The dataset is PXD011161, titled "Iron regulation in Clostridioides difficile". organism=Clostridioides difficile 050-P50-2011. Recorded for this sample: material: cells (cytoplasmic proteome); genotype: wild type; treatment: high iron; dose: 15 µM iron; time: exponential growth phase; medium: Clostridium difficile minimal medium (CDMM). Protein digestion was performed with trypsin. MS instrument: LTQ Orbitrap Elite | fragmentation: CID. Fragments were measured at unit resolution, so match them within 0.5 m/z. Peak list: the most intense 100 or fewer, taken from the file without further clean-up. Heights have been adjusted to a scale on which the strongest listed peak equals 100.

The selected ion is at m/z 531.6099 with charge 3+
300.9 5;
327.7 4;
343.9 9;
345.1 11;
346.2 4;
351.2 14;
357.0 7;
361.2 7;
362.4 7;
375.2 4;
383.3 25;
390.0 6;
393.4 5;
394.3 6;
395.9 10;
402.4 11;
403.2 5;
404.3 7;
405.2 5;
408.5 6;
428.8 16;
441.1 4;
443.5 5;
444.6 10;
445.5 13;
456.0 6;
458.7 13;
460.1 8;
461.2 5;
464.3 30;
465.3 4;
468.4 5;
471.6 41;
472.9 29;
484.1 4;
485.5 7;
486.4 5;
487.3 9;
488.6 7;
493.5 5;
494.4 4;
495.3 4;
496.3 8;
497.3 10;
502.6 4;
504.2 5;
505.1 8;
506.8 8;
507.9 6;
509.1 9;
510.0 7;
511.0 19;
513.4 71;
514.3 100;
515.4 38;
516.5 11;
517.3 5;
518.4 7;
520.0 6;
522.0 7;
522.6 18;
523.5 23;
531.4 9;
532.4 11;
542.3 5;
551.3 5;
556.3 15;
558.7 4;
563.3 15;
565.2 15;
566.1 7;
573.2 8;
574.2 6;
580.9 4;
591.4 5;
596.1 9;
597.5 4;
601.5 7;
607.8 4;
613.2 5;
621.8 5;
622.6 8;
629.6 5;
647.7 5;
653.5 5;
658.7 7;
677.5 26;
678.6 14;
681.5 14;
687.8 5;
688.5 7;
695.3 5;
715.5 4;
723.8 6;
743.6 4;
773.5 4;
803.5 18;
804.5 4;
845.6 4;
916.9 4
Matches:
* DKDTIDDLNVIFGK: almost certain
Modifications: none
Formula: C70H113N17O25
Error: -0.9 ppm
Intensity explained: 20%
Bonds covered: 6 of 13
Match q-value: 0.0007
Order taken from the database: D1-I5, F12-K14
Fragment annotation:
  351.2 y3
  395.9 y7^2
  402.4 b7^2
  458.7 b8^2
  464.3 y4
  465.3 y4 M+1
  511.0 y9^2
  556.3 b10-18^2 or b5-17
  563.3 y5
  565.2 b10^2
  573.2 b5
  677.5 y6
  678.6 y6 M+1
  803.5 b7
  804.5 b7 M+1